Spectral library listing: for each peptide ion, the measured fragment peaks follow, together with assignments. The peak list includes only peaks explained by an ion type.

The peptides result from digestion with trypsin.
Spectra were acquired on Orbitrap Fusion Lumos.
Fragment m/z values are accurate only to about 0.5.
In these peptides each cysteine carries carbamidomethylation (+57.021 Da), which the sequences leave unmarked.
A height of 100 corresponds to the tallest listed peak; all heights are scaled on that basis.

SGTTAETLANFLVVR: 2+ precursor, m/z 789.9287
175.24/6 "y_1"
228.26/4 "b_3-H2O"
246.26/4 "b_3"
274.33/6 "y_2"
329.28/10 "b_4-H2O"
355.28/4 "y_3-H2O"
373.34/10 "y_3"
400.33/9 "b_5-H2O"
418.33/4 "b_5"
468.33/4 "y_4-H2O"
486.40/8 "y_4"
529.32/7 "b_6-H2O"
547.32/4 "b_6"
630.38/7 "b_7-H2O"
633.54/9 "y_5"
648.37/4 "b_7"
730.55/4 "y_6-NH3"
743.45/7 "b_8-H2O"
747.52/29 "y_6"
818.59/71 "y_7"
931.66/51 "y_8"
1014.75/4 "y_9-H2O"
1015.66/8 "y_9-NH3"
1032.69/94 "y_9"
1075.71/4 "b_11-H2O"
1143.70/16 "y_10-H2O"
1161.73/100 "y_10"
1214.70/8 "y_11-H2O"
1232.73/61 "y_11"
1315.77/4 "y_12-H2O"
1333.78/19 "y_12"
Certainty: very high, 99%

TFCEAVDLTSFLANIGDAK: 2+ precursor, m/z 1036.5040
221.22/10 "a_2"
249.17/9 "b_2"
390.26/20 "y_4"
409.21/10 "b_3"
503.31/17 "y_5"
538.28/11 "b_4"
591.24/17 "b_5-H2O"
609.26/14 "b_5"
617.34/34 "y_6"
688.38/34 "y_7"
690.25/12 "b_6-H2O"
801.50/28 "y_8"
918.41/11 "b_8-H2O"
948.56/29 "y_9"
1018.51/14 "y_10-NH3"
1136.63/65 "y_11"
1231.75/11 "y_12-H2O"
1249.73/35 "y_12"
1364.74/100 "y_13"
1463.93/40 "y_14"
1534.91/32 "y_15"
1663.83/18 "y_16"
1823.91/11 "y_17"
Certainty: very high, 99%

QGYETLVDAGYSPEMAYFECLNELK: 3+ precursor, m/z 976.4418
503.31/23 "y_4"
616.33/20 "y_5"
674.37/20 "b_6-H2O"
692.41/21 "b_6"
746.83/14 "b_14-H2O^2"
773.47/22 "b_7-H2O"
776.45/40 "y_6"
791.46/25 "b_7"
813.54/12 "y_13-H2O^2"
887.48/26 "y_7-H2O"
889.50/12 "b_8-NH3"
905.45/73 "y_7"
959.46/24 "b_9-H2O"
1016.57/24 "b_10-H2O"
1034.52/31 "b_10"
1052.53/100 "y_8"
1197.63/21 "b_11"
1215.67/86 "y_9"
1266.63/27 "b_12-H2O"
1284.59/22 "b_12"
1286.62/82 "y_10"
1417.70/45 "y_11"
1510.72/14 "b_14"
1546.75/18 "y_12"
1643.76/70 "y_13"
1730.86/21 "y_14"
Certainty: very high, 99%

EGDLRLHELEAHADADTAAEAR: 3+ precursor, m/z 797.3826
246.23/13 "y_2"
475.85/12 "b_8^2"
517.30/5 "y_5"
532.45/8 "b_9^2"
564.60/35 "y_11^2"
571.39/4 "b_5"
596.88/18 "b_10^2"
599.94/16 "y_12^2"
618.48/23 "y_6"
623.62/7 "b_11-H2O^2"
632.49/23 "b_11^2"
664.57/6 "y_13^2"
697.50/67 "y_19^3"
701.16/35 "b_12^2"
721.17/9 "y_14^2"
733.41/16 "y_7"
736.42/16 "b_13^2"
754.82/14 "y_21^3"
776.56/5 "y_15-H2O^2"
785.22/15 "b_14-H2O^2 or y_15^2"
794.23/27 "b_14^2"
804.47/32 "y_8"
821.50/11 "b_7"
829.66/8 "b_15^2"
887.17/23 "b_16^2"
919.50/73 "y_9"
922.65/7 "a_8"
928.66/9 "b_17-H2O^2"
950.57/17 "b_8"
990.50/100 "y_10"
1008.81/11 "b_19^2"
1063.65/14 "b_9"
1073.32/25 "b_20^2"
1108.76/5 "b_21^2"
1127.56/24 "y_11"
1164.67/6 "a_10"
1174.65/5 "b_10-H2O"
1192.66/46 "b_10"
1198.58/12 "y_12"
1245.68/9 "b_11-H2O"
1263.71/69 "b_11"
1327.71/7 "y_13"
Certainty: very high, 99%

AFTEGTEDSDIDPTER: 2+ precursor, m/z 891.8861
175.21/5 "y_1"
191.12/9 "a_2"
219.14/10 "b_2"
302.24/9 "b_3-H2O"
320.22/7 "b_3"
431.23/7 "b_4-H2O"
478.23/3 "a_5"
485.29/8 "y_4-NH3"
502.34/100 "y_4"
589.35/6 "b_6-H2O"
600.34/4 "y_5-NH3"
617.35/23 "y_5"
712.52/5 "y_6-H2O"
718.37/7 "b_7-H2O"
730.45/20 "y_6"
827.43/6 "y_7-H2O"
833.42/4 "b_8-H2O"
845.47/19 "y_7"
932.52/39 "y_8"
1029.59/4 "y_9-H2O"
1047.53/47 "y_9"
1158.55/11 "y_10-H2O"
1176.59/43 "y_10"
1259.65/5 "y_11-H2O"
1277.61/30 "y_11"
1316.67/15 "y_12-H2O"
1334.66/81 "y_12"
1445.70/11 "y_13-H2O"
1463.67/24 "y_13"
1546.72/4 "y_14-H2O"
1564.72/21 "y_14"
Certainty: very high, 99%